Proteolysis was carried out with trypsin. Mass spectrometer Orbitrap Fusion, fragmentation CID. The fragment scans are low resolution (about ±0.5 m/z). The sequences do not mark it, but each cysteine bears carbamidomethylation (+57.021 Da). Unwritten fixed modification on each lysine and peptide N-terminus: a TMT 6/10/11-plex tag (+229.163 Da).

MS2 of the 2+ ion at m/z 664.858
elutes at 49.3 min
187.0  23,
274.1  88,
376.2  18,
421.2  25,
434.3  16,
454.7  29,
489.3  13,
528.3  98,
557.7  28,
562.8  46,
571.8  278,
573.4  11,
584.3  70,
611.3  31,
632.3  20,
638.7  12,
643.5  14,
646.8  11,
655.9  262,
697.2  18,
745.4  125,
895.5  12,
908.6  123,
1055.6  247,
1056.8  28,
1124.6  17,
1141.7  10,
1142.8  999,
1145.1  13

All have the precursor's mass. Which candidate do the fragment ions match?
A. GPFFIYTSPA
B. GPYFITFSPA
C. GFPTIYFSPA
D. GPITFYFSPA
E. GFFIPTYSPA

C (GFPTIYFSPA).

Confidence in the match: 0.99
Labelled peaks:
  187.0 y2
  274.1 y3
  421.2 y4
  584.3 y5
  434.3 b2
  632.3 b4
  745.4 b5
  908.6 b6
  1055.6 b7
  1142.8 b8
  1124.6 b8-18
  655.9 p-18^2+
  1056.8 b7 iso1